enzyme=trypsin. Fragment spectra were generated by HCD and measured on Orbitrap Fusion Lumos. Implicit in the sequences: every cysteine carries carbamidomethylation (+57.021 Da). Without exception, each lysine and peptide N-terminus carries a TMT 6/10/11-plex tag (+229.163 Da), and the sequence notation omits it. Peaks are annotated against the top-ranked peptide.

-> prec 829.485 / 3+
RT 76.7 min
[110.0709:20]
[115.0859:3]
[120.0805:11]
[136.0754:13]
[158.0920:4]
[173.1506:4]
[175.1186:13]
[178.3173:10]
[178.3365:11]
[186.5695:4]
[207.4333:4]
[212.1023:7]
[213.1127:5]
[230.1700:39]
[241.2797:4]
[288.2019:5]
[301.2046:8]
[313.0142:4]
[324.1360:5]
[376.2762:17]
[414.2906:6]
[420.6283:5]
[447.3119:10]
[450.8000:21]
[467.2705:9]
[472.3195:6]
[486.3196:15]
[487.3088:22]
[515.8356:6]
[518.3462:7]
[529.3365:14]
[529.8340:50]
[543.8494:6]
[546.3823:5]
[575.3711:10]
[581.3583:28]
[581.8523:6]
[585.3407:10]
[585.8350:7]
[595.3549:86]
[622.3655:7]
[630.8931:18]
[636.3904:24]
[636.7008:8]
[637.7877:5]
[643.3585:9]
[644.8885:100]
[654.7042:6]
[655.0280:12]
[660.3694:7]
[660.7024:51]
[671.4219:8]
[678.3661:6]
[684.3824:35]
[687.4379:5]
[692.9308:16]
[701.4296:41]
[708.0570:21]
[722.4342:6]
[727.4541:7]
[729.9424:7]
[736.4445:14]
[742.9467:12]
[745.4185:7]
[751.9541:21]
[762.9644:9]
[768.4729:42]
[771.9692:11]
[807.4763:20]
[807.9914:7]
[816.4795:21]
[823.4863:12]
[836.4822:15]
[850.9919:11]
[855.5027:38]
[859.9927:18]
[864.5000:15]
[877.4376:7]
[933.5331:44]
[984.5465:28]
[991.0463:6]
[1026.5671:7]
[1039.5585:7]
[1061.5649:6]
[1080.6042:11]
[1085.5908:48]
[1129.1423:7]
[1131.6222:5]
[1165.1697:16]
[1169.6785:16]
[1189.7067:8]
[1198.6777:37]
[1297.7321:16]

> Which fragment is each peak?
y1-NH3 at 158.0920; y1 at 175.1186; whole tag at 230.1700; y2 at 288.2019; b1 at 301.2046; b2 at 414.2906; b4^2 at 450.8000; b5^2 at 486.3196; int(KE) at 487.3088; b6^2 at 529.8340; b7^2 at 595.3549; b8^2 at 644.8885; y6 at 671.4219; b9^2 at 701.4296; b10-H2O^2 at 742.9467; b10^2 at 751.9541; y7 at 768.4729; b11-H2O^2 at 807.4763; b11^2 at 816.4795; parent-H2O^3 at 823.4863; b12-H2O^2 at 850.9919; y8 at 855.5027; b12^2 at 859.9927; y9 at 984.5465; y10 at 1085.5908; b7 at 1189.7067; y11 at 1198.6777

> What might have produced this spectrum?
ALKEASMVITESPAALQLR, probability 99%

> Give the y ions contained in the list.
y1, y2, y6, y7, y8, y9, y10 and y11.